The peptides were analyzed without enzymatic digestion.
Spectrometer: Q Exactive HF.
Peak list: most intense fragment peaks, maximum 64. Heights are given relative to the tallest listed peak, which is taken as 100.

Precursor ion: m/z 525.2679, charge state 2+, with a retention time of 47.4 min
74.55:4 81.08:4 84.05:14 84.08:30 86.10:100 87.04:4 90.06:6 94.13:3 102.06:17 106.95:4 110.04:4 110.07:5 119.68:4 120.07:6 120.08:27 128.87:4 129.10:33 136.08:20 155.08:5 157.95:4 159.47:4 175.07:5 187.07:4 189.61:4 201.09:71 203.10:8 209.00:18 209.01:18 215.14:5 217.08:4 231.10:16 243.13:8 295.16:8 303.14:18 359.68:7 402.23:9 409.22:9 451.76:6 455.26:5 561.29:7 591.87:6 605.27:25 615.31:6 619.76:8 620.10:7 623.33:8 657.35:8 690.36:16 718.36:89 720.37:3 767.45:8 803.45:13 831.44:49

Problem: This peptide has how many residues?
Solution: Residue count: 9.

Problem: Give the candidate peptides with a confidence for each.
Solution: TERAM[Oxidation]LIEA
Match probability: 99%

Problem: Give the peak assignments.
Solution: {"imm(E-H2O)": 84.05, "imm(L/I)": 86.10, "y1": 90.06, "imm(E)": 102.06, "y2-H2O": 201.09, "a2": 203.10, "internal-IE-CO": 215.14, "b2": 231.10, "internal-IE": 243.13, "b5++": 303.14, "b6++": 359.68, "b5": 605.27, "a6": 690.36, "b6": 718.36, "b7-CH4SO": 767.45, "a7": 803.45, "b7": 831.44}

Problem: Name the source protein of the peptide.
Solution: Transformation/transcription domain-associated protein (TRRAP, Q9Y4A5), residues 1542 to 1550.

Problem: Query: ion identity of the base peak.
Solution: The signal at m/z 86.10 corresponds to imm(L/I), namely the immonium ion of leucine or isoleucine.

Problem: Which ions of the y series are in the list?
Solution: y1.

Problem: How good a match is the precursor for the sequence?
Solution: The calculated value is m/z 525.2684, and the resulting error is -1.0 ppm.